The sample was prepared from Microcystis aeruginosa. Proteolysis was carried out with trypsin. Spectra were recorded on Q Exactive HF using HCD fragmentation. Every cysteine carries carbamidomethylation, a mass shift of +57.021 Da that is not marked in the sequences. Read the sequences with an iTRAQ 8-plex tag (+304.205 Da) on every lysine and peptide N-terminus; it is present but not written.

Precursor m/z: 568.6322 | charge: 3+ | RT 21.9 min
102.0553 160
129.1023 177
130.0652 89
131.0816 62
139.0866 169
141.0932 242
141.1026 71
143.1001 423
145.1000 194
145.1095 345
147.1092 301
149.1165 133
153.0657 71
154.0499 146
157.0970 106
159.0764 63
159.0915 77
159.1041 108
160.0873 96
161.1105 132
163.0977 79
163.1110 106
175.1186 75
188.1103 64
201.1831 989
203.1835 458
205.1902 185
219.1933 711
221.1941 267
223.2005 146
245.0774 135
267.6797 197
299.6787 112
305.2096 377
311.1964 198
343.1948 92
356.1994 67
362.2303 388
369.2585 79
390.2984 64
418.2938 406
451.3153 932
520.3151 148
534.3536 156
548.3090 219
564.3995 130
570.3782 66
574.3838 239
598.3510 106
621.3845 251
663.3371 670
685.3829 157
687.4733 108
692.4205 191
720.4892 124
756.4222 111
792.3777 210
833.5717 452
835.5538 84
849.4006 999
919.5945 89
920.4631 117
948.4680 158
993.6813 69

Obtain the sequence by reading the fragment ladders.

Neutral precursor mass: 1702.875 Da, from m/z 568.6322 at charge 3+.

From a start of water plus a proton (19.018), the y ions read from the C-terminal end:
y1 451.3153: +432.2975 = K(+304.21)
y2 598.3510: +147.0357 = M(+15.99)
y3 685.3829: +87.0319 = S
y4 756.4222: +71.0393 = A
From the final y ion to the full peptide (MH+): 947.46 = a gap of unknown composition

b ladder from the N-terminus, baseline proton = 1.007:
b1 362.2303: +361.2230 = G with the terminal +304.21
b2 548.3090: +186.0787 = W
b3 663.3371: +115.0281 = D
b4 792.3777: +129.0406 = E
b5 849.4006: +57.0229 = G
b6 948.4680: +99.0674 = V

The sequence assigned to this spectrum is GWDEGVASM[Oxidation]K, and its computed mass is 1702.881 Da.

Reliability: 99%
Annotated peaks:
102.0553,imm(E)
159.0915,imm(W)
267.6797,y2-CH4SO^2
299.6787,y2^2
305.2096,tag ion
311.1964,y3-CH4SO^2
343.1948,y3^2
362.2303,b1
451.3153,y1
520.3151,a2
534.3536,y2-CH4SO
548.3090,b2
598.3510,y2
621.3845,y3-CH4SO
663.3371,b3
685.3829,y3
692.4205,y4-CH4SO
756.4222,y4
792.3777,b4
849.4006,b5
948.4680,b6